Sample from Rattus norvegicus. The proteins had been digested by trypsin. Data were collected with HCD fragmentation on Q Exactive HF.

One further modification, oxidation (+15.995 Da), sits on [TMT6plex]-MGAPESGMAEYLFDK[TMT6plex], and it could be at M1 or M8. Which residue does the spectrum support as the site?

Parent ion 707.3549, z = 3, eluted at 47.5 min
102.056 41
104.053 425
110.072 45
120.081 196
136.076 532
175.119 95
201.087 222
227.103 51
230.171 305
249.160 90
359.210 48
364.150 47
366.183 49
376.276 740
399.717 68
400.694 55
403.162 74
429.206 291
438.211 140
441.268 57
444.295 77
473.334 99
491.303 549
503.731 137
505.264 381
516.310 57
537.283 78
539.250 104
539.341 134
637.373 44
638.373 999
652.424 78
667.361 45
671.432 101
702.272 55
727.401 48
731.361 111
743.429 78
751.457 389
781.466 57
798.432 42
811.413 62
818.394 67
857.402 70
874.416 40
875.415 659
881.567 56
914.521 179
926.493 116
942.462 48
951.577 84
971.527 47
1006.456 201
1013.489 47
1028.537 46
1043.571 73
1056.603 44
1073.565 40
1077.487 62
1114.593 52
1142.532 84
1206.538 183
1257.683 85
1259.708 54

On the basis of b3 at 505.264, b5 at 731.361 and b7 at 875.415, the site that fits is M1, not M8. The answer is M1, corresponding to [TMT6plex]-M[Oxidation]GAPESGMAEYLFDK[TMT6plex].

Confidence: confident, 99%
Fragment ions: imm(E) 102.06, imm(M) 104.05, imm(F) 120.08, imm(Y) 136.08, internal AE 201.09, internal PE 227.10, whole tag 230.17, internal AEY 364.15, y1 376.28, b3-CH4SO 441.27, y2 491.30, b3 505.26, internal YLFD 539.25, y3 638.37, b5-CH4SO 667.36, b5 731.36, y4 751.46, b7-CH4SO 811.41, b6 818.39, b7-H2O 857.40, b7 875.42, y5 914.52, b8-CH4SO 942.46, b8 1006.46, b9-CH4SO 1013.49, y6 1043.57, b9 1077.49, y7 1114.59, b10-CH4SO 1142.53, b10 1206.54